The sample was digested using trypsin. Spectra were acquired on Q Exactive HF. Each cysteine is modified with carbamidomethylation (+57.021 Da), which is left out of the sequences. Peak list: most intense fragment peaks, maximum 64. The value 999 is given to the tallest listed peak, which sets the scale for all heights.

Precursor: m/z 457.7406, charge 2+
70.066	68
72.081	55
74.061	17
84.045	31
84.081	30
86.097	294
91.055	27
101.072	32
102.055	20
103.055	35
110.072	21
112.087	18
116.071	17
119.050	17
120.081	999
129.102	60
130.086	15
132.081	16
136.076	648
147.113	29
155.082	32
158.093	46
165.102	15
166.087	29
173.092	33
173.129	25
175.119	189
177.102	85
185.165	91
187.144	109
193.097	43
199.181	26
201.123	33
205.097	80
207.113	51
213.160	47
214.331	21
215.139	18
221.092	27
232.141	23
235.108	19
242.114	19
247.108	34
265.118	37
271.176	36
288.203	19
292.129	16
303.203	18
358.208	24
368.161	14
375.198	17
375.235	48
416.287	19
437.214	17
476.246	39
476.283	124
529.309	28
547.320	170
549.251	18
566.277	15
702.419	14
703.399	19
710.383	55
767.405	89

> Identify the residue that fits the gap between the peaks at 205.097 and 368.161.
The observed gap, 163.064, agrees with the residue mass of tyrosine (Y), 163.063.

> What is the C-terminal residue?
R (arginine).

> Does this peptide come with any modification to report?
No, none to report.

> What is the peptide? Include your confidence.
FGYATSLR [99%]

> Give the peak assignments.
120.08 is Imm-F | 136.08 is Imm-Y | 86.10 is Imm-L/I | 175.12 is y1 | 547.32 is y5 | 476.28 is y4 | 767.41 is y7 | 177.10 is a2 | 205.10 is b2 | 710.38 is y6 | 207.11 is internal-YA-CO | 375.24 is y3 | 158.09 is y1-NH3 | 193.10 is internal-GY-CO | 271.18 is y2-NH3 | 173.09 is internal-AT | 201.12 is internal-SL | 155.08 is internal-AT-H2O | 529.31 is y5-H2O | 221.09 is internal-GY | 173.13 is internal-SL-CO | 358.21 is y3-NH3 | 288.20 is y2 | 235.11 is internal-YA | 112.09 is Imm-R-NH3 | 74.06 is Imm-T | 375.20 is y7-H2O++ | 292.13 is internal-GYA | 368.16 is b3

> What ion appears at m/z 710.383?
The ion observed at m/z 710.383 is y6. It represents the last 6 residues (YATSLR), charge 1+.

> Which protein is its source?
Elongation factor G (fusA, P68790), residues 652 to 659; it is shared, with other genes numbering 1.

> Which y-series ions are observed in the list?
y1, y2, y3, y4, y5, y6 and y7.